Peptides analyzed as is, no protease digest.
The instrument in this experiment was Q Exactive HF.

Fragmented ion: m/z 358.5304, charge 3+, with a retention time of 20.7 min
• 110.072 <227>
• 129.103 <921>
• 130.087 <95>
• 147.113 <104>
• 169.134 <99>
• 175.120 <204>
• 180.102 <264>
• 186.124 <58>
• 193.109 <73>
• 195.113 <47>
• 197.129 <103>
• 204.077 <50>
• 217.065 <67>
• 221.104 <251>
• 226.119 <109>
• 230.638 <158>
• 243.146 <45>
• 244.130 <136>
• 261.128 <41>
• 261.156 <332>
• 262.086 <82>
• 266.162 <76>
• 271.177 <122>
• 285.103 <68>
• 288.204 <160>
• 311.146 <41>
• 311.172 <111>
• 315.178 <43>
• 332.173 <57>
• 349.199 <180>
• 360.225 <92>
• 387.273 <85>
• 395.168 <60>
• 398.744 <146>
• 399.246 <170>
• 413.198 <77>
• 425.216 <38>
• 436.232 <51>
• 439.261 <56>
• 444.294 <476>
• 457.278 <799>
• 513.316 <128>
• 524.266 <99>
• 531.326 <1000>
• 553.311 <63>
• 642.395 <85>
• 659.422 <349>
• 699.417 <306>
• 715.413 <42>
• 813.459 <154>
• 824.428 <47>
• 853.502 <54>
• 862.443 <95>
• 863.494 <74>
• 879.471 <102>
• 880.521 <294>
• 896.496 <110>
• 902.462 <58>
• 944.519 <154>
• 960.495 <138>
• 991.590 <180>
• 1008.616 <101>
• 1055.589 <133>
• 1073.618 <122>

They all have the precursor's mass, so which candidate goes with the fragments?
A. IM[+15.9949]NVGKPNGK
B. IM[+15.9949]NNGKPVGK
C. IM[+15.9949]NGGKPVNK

Which one? C, IM[+15.9949]NGGKPVNK. b and y ions matched to peaks: 5 for A, 5 for B and 9 for C.

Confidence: confident, 99%
Annotation: 147.113 y1, 261.156 y2, 360.225 y3, 457.278 y4, 642.395 y6, 699.417 y7, 813.459 y8, 960.495 y9, 261.128 b2, 129.103 y1-H2O, 130.087 y1-NH3, 243.146 y2-H2O, 244.130 y2-NH3, 896.496 y9-CH4SO, 197.129 b2-CH4SO, 311.172 b3-CH4SO, 425.216 b5-CH4SO, 553.311 b6-CH4SO
Probably mixed in: KM[+15.9949]HKSGVLR, 3+, precursor 357.87. Ions: 175.120 y1, 288.204 y2, 387.273 y3, 413.198 b3, 444.294 y4, 531.326 y5, 659.422 y6